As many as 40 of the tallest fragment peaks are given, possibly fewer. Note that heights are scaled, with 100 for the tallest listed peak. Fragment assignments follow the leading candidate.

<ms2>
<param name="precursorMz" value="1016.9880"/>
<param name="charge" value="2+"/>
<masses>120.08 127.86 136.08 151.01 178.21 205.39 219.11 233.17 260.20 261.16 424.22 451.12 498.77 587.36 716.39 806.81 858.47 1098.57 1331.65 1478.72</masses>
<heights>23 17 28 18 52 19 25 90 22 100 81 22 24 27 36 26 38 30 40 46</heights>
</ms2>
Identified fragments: 261.16 (b2) | 233.17 (a2) | 424.22 (b3) | 1478.72 (y13) | 1331.65 (y12) | 858.47 (y8) | 716.39 (y6) | 136.08 (imm(Y)) | 587.36 (y5) | 120.08 (imm(F)) | 260.20 (y2)
Shortlist:
* FIYMFSEQEAAENNVLK (confidence 0.99)
Error: +0.1 ppm
Cleavages seen: 8 of 16
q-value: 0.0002
From protein: UDP-glucuronosyltransferase (LOC113499670, A0A7E5W709)
Location: 207-223
Taxon: Trichoplusia ni
Neutral mass: 2031.961 Da

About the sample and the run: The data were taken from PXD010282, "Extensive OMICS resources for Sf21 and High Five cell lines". The study's record names Spodoptera frugiperda and Trichoplusia ni. Proteins were proteolysed with trypsin. Where isotope peaks gave a fragment's charge, it was converted to its singly charged m/z.